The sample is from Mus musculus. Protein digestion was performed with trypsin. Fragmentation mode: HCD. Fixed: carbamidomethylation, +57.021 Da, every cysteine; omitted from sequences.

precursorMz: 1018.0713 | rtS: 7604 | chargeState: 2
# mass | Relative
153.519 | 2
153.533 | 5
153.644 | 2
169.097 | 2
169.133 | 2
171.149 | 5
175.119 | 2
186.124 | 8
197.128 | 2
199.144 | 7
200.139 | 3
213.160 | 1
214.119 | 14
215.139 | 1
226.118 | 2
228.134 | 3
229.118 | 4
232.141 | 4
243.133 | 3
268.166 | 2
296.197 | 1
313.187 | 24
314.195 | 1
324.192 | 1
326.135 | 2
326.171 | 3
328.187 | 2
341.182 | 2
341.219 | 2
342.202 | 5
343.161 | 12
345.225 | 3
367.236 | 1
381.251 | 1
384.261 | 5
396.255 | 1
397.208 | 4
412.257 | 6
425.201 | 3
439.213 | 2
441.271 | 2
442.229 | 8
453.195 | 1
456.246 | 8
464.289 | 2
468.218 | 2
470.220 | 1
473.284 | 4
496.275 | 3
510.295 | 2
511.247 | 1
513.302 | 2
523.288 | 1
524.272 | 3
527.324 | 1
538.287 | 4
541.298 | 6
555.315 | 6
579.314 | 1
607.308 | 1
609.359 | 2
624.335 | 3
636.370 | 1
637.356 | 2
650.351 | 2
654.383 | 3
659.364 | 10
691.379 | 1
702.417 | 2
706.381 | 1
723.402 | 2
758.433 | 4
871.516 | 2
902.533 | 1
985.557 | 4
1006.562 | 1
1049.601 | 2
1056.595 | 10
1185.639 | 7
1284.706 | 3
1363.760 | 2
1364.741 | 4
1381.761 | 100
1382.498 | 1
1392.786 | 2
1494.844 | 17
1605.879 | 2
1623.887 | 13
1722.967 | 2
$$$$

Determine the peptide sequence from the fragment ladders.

The neutral mass is 2034.128 Da for the 2+ precursor at m/z 1018.0713.

The y ladder begins at 19.018 (water plus a proton) and is read from the C-terminus:
y1 175.119: +156.101 = R
y2 232.141: +57.022 = G
y3 345.225: +113.084 = L/I
y4 473.284: +128.059 = Q
y5 659.364: +186.080 = W
y6 758.433: +99.069 = V
y7 871.516: +113.083 = L/I
y8 985.557: +114.041 = N
y9 1056.595: +71.038 = A
y10 1185.639: +129.044 = E
y11 1284.706: +99.067 = V
y12 1381.761: +97.055 = P
y13 1494.844: +113.083 = L/I
y14 1623.887: +129.043 = E
y15 1722.967: +99.080 = V
Subtracting the last y ion from MH+: 312.17 = an unresolved gap

b series, read from the N-terminus, starting from a proton (1.007):
b2 199.144: +198.137 = maybe V + V
b3 313.187: +114.043 = N
b4 412.257: +99.070 = V
b5 541.298: +129.041 = E
b6 654.383: +113.085 = L/I

So far the sequence reads {198.137}NVELPVEANLVWQLGR, with masses in place of the unread parts. Mass does not tell L from I, so L stands for either.

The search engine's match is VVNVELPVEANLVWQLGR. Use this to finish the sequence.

Gap 198.137 -> VV (198.137)
Total: 2034.126 Da calculated, 2034.128 Da from the precursor.

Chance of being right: 99%
Peak labels: y1 = 175.12, y2 = 232.14, y3 = 345.23, y4 = 473.28, y5 = 659.36, y6 = 758.43, y7 = 871.52, y8 = 985.56, y9 = 1056.60, y10 = 1185.64, y11 = 1284.71, y12 = 1381.76, y12^2 = 691.38, y13 = 1494.84, y14 = 1623.89, y15 = 1722.97, b2 = 199.14, b3 = 313.19, b4 = 412.26, b5 = 541.30, b6 = 654.38, y12-H2O = 1363.76, y12-NH3 = 1364.74, y14-H2O = 1605.88, b5-H2O = 523.29, b5-NH3 = 524.27, b6-H2O = 636.37, b6-NH3 = 637.36, a2 = 171.15, a4 = 384.26, a5 = 513.30, int(PV-CO) = 169.13, int(VN-CO) = 186.12, int(PV) = 197.13, int(NL-CO) = 200.14, int(LV) = 213.16, int(VN) = 214.12, int(EL-CO) = 215.14, int(NL) = 228.13, int(VE) = 229.12, int(EL) = 243.13, int(VEL-H2O) = 324.19, int(PVE) = 326.17, int(VEL) = 342.20, int(NVE) = 343.16, int(PVEA) = 397.21, int(VNVE) = 442.23, int(NVEL) = 456.25, int(PVEANL) = 624.34